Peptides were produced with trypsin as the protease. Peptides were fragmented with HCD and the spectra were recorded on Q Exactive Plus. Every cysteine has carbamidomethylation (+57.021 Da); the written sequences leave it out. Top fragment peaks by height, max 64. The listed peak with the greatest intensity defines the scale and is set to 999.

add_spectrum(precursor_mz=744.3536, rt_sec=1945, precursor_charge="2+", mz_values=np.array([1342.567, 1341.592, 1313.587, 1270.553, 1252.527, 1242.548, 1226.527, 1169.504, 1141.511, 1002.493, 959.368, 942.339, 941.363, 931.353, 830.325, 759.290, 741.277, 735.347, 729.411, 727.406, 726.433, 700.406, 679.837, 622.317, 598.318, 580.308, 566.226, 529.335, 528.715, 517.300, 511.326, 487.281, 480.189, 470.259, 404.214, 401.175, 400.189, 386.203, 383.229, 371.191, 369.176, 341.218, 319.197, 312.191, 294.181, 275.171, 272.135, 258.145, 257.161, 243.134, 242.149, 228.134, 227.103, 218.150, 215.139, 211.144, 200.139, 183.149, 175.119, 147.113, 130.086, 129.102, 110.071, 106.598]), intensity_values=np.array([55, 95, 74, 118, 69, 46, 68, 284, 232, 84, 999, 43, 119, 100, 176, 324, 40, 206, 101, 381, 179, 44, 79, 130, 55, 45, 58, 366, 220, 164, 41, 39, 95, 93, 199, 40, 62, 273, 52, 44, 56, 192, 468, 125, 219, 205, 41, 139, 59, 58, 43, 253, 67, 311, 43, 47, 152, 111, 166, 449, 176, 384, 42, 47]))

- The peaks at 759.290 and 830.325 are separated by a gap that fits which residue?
  Subtraction gives 71.035, which matches the residue mass of alanine (A) (71.037).

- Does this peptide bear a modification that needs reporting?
  No, there is none to report.

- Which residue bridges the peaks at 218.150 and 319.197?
  Observed difference: 101.047. Matching residue: threonine (T). Residue mass: 101.048.

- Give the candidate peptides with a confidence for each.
  1. EDRNEDAEPITAK 99%

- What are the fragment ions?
  147.113 = y1, 218.150 = y2, 319.197 = y3, 529.335 = y5, 729.411 = y7, 622.317 = y11^2+, 679.837 = y12^2+, 401.175 = b3, 759.290 = b6, 830.325 = b7, 959.368 = b8, 480.189 = b8^2+, 528.715 = b9^2+, 1169.504 = b10, 1270.553 = b11, 1341.592 = b12, 129.102 = y1-H2O, 130.086 = y1-NH3, 200.139 = y2-H2O, 511.326 = y5-H2O, 741.277 = b6-H2O, 941.363 = b8-H2O, 942.339 = b8-NH3, 1141.511 = a10, 1313.587 = a12, 735.347 = parent-H2O^2+, 183.149 = int PI-CO, 211.144 = int PI, 215.139 = int IT, 227.103 = int EP, 272.135 = int DR, 294.181 = int PIT-H2O, 312.191 = int PIT, 383.229 = int PITA

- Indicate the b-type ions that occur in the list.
  b3, b6, b7, b8, b9, b10, b11 and b12.

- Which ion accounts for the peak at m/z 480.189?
  The peak at m/z 480.189 comes from b8^2+, that is, the first 8 residues (EDRNEDAE), charge 2+.

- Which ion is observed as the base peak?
  m/z 959.368 is identified as b8, representing the first 8 residues (EDRNEDAE), charge 1+.

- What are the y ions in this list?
  y1, y2, y3, y5, y7, y11 and y12.